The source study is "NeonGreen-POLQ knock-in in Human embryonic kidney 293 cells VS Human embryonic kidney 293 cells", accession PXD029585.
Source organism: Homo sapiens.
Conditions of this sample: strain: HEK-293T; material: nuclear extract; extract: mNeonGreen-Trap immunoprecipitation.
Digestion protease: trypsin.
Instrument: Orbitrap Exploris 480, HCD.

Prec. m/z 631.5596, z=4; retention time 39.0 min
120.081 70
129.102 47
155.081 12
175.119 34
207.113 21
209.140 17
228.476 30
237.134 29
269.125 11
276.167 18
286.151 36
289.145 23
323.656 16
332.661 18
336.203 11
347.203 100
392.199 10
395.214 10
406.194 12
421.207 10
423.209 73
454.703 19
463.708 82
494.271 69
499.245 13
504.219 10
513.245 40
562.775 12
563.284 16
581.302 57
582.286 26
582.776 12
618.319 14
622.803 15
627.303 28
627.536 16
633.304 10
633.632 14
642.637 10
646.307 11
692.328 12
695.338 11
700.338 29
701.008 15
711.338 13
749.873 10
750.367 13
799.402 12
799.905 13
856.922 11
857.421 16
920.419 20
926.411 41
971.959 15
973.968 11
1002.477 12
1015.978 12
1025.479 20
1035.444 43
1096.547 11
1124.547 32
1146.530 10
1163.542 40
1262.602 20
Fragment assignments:
| m/z | ion |
|---|---|
| 175.119 | y(1) |
| 276.167 | y(2) |
| 347.203 | y(3) |
| 494.271 | y(4) |
| 581.302 | y(5) |
| 920.419 | y(9) |
| 1035.444 | y(10) |
| 1163.542 | y(11) |
| 1262.602 | y(12) |
| 700.338 | y(13)^2 |
| 749.873 | y(14)^2 |
| 799.402 | y(15)^2 |
| 856.922 | y(16)^2 |
| 973.968 | y(18)^2 |
| 1002.477 | y(19)^2 |
| 701.008 | y(20)^3 |
| 286.151 | b(2) |
| 423.209 | b(3) |
| 289.145 | b(5)^2 |
| 332.661 | b(6)^2 |
| 406.194 | b(7)^2 |
| 926.411 | b(8) |
| 463.708 | b(8)^2 |
| 1025.479 | b(9) |
| 513.245 | b(9)^2 |
| 1124.547 | b(10) |
| 562.775 | b(10)^2 |
| 421.207 | b(11)^3 |
| 971.959 | b(18)^2 |
| 269.125 | b(2)-17 |
| 646.307 | b(6)-18 |
| 323.656 | b(6)-18^2 |
| 454.703 | b(8)-18^2 |
| 395.214 | a(3) |
| 1096.547 | a(10) |
| 627.303 | p-17^4 |
| 155.081 | PG internal |
| 209.140 | VH-28 internal |
| 237.134 | VH internal |
| 336.203 | VVH internal |
| 120.081 | immonium F |
| 799.905 | y(15)^2 isotope |
| 857.421 | y(16)^2 isotope |
Call: ERHPGSFDVVHVKDAN[Ammonia-loss]GNSFATR (about even, 55%); alternatively ERHPGSFDVVHVKDANGN[Ammonia-loss]SFATR (less likely, 15%); alternatively another sequence or form (less likely, 30%)
The fragments leave the site open.
Measured neutral mass: 2522.209 Da